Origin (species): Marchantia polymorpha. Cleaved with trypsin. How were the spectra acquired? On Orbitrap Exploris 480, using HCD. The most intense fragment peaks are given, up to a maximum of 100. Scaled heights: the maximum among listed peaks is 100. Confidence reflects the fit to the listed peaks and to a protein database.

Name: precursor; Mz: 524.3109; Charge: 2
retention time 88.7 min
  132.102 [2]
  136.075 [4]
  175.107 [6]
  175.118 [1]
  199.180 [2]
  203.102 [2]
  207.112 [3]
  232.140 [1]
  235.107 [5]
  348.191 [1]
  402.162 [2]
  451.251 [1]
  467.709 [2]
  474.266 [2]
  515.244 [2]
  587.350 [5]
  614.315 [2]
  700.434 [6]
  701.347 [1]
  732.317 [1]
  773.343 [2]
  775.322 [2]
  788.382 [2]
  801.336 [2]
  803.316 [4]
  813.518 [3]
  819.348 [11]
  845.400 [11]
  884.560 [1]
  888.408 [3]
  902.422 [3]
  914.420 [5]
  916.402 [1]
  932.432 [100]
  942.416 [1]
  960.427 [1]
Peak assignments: y_1 175.118 | y_2 232.140 | y_4 474.266 | y_5 587.350 | y_6 700.434 | y_7 813.518 | y_8 884.560 | b_2 235.107 | b_3 348.191 | a_2 207.112 | immonium Y 136.075
Proposed peptides:
* YAIILLEGR (almost certain, 99%)
Molecular formula: C49H82N12O13 | Explained intensity: 16% | Protein's organism: Marchantia polymorpha